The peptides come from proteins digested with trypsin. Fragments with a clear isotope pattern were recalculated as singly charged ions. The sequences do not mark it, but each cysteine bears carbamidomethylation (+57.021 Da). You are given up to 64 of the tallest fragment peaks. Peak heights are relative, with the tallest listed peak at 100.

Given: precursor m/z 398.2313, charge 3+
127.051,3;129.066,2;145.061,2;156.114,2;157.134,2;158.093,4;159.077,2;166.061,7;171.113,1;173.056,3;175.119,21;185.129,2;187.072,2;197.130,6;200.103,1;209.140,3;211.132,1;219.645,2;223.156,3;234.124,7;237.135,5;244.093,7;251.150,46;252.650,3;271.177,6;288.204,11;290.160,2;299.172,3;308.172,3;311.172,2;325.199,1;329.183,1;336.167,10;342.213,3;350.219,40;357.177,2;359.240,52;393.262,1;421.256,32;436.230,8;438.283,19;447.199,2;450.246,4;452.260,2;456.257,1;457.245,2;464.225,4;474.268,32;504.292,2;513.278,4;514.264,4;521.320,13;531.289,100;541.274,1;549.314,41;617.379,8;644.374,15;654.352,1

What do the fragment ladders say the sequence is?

The precursor's neutral mass is 1191.672 Da, given m/z 398.2313 and charge 3+.

y series (read from the C-terminus; start 19.018, water plus a proton):
y1 175.119: +156.101 = R
y2 288.204: +113.085 = L/I
y3 359.240: +71.036 = A
y4 474.268: +115.028 = D
y5 531.289: +57.021 = G
y6 644.374: +113.085 = L/I
The last y ion falls 548.31 short of MH+, which corresponds to a gap, left open

Here is the b series, read from the N-terminus and starting from a proton (1.007):
b2 251.150: +250.143 = tentatively H + L/I, order unknown
b3 350.219: +99.069 = V
b4 421.256: +71.037 = A
b5 549.314: +128.058 = Q

The steps fix [250.143 Da]VAQLGDALR, where a mass stands for residues that they leave open. L stands for leucine or isoleucine, which have the same mass.

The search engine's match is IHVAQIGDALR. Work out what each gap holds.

IH accounts for the 250.143 gap (calc. 250.143).
The peptide's calculated mass is 1191.672 Da.

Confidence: 99%
Annotation:
  145.061 int GD-CO
  157.134 int AL-CO
  158.093 y1-NH3
  159.077 int DA-CO
  171.113 int VA
  173.056 int GD
  175.119 y1
  185.129 int AL
  187.072 int DA
  200.103 int AQ
  209.140 int HV-CO
  211.132 b4++
  223.156 a2
  237.135 int HV
  244.093 int GDA
  251.150 b2
  271.177 y2-NH3
  288.204 y2
  299.172 int VAQ
  308.172 int HVA
  342.213 y3-NH3
  350.219 b3
  357.177 int IGDA
  359.240 y3
  393.262 a4
  421.256 b4
  436.230 int HVAQ
  456.257 y4-H2O
  457.245 y4-NH3
  474.268 y4
  513.278 y5-H2O
  514.264 y5-NH3
  521.320 a5
  531.289 y5
  549.314 b5
  644.374 y6